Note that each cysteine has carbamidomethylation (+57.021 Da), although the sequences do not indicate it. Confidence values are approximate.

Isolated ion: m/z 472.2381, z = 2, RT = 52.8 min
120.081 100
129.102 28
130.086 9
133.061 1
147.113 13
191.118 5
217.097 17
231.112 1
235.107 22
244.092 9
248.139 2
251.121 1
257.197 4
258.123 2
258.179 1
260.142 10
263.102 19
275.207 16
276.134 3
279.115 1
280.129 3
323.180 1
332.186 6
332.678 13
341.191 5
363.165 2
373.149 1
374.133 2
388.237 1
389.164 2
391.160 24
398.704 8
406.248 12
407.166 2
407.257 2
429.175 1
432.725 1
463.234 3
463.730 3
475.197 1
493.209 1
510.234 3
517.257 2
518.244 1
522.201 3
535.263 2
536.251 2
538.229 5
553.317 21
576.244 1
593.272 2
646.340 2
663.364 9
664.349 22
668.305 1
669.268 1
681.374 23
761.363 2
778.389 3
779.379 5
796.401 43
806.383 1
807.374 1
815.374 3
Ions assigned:
147.113 → y1
275.207 → y2
406.248 → y3
553.317 → y4
681.374 → y5
341.191 → y5++
796.401 → y6
398.704 → y6++
263.102 → b2
391.160 → b3
538.229 → b4
669.268 → b5
129.102 → y1-H2O
130.086 → y1-NH3
257.197 → y2-H2O
258.179 → y2-NH3
388.237 → y3-H2O
664.349 → y5-NH3
332.678 → y5-NH3++
778.389 → y6-H2O
779.379 → y6-NH3
373.149 → b3-H2O
374.133 → b3-NH3
235.107 → a2
363.165 → a3
510.234 → a4
463.234 → precursor-H2O++
463.730 → precursor-NH3++
244.092 → DQ internal
248.139 → QF-CO internal
251.121 → FM-CO internal
260.142 → MK internal
276.134 → QF internal
279.115 → FM internal
522.201 → DQFM internal
120.081 → imm(F)
Top hit: FDQFMKK - near certain
Mods: none
Formula: C44H66N10O11S
Calculated monoisotopic mass: 942.4633 Da
Intensity explained: 85%
Bond coverage: 6 of 6
Protein match: Acyl-coenzyme A thioesterase THEM4 (THEM4, Q5T1C6)
Protein positions: 61-67
Organism: Homo sapiens
Order taken from the database: none

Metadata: Sample species: Homo sapiens. Precursor fragmentation: HCD.